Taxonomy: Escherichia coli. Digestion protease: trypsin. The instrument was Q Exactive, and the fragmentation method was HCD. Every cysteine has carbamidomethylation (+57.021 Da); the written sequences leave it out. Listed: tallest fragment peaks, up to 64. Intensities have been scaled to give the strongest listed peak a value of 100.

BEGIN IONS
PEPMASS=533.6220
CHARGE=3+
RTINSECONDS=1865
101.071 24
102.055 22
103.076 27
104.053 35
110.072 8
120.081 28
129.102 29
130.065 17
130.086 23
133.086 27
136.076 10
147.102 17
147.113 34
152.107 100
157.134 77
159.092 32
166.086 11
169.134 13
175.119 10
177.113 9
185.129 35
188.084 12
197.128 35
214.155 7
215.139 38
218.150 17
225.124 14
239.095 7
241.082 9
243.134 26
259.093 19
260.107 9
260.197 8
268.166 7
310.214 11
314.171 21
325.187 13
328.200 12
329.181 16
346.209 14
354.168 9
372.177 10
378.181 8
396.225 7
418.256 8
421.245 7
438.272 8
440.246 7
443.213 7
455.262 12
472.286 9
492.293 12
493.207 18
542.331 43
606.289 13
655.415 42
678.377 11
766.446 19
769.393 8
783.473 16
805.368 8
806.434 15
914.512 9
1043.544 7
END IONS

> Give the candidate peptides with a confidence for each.
ALEIEEMQLK(cr)QAK
ID confidence: 99%

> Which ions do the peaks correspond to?
147.113 is y1, 218.150 is y2, 346.209 is y3, 542.331 is y4, 655.415 is y5, 783.473 is y6, 914.512 is y7, 185.129 is b2, 314.171 is b3, 129.102 is y1-H2O, 130.086 is y1-NH3, 328.200 is y3-H2O, 329.181 is y3-NH3, 766.446 is y6-NH3, 157.134 is a2, 354.168 is EIE-H2O internal, 372.177 is EIE internal, 396.225 is K(cr)QA internal, 438.272 is QLK(cr) internal, 101.071 is immonium Q, 102.055 is immonium E, 104.053 is immonium M

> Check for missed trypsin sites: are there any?
No.

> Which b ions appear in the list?
b2 and b3.